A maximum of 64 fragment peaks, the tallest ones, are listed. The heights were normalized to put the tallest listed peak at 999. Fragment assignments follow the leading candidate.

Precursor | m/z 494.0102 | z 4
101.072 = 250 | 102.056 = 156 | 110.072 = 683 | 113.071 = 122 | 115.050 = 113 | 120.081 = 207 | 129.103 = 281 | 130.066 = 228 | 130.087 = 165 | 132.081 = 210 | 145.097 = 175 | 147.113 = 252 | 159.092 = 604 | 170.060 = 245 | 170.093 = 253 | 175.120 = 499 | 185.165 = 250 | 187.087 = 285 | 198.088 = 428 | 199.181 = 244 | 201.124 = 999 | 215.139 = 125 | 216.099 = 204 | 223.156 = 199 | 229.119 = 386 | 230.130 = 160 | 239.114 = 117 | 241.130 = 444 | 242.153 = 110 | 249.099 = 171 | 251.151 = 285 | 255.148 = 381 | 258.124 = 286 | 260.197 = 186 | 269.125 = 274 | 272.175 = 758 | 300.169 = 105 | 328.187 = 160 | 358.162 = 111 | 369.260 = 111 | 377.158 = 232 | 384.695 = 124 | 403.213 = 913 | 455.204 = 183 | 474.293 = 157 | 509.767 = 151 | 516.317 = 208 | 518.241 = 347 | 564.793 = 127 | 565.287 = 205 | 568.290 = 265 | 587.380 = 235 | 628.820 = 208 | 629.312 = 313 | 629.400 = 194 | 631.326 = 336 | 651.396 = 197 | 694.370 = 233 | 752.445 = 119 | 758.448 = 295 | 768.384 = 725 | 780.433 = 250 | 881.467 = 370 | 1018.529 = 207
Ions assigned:
175.120	y1 +R
272.175	y2 +P
403.213	y3 +M
518.241	y4 +D
631.326	y5 +L
768.384	y6 +H
384.695	y6 2+
881.467	y7 +L
1018.529	y8 +H
509.767	y8 2+
694.370	y11 2+ +IQQ
115.050	b2 +GG
216.099	b3 +T
255.148	y2-NH3
564.793	y9-H2O 2+
565.287	y9-NH3 2+
628.820	y10-H2O 2+
629.312	y10-NH3 2+
198.088	b3-H2O
269.125	b4-H2O
455.204	b5-H2O
568.290	b6-H2O
201.124	int LD-CO
223.156	int HL-CO
229.119	int LD
230.130	int AW-CO
242.153	int IQ
251.151	int HL
258.124	int AW
300.169	int WI
101.072	immonium Q
110.072	immonium H
159.092	immonium W
First choice: GGTAWIIQQHLHLDMPR
Posterior probability: 0.99
Calculated monoisotopic mass: 1972.0101 Da
Precursor mass error: +0.8 ppm
Taxon: Neurospora crassa
Measured neutral mass: 1972.012 Da
Order not shown by the fragments: A4-I6, I7-Q9

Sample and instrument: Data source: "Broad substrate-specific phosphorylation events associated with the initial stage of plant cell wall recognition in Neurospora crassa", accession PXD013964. The origin of the sample is Neurospora crassa. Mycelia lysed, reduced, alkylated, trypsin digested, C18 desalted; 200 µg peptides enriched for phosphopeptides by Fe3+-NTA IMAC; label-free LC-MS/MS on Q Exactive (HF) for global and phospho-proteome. The sample: strain: FGSC 2489; genotype: wild type; medium: Vogel's salts, pre-grown on 2% sucrose; treatment: cellobiose; dose: 0.5%; time: 2 minute. Protease for the digest: trypsin.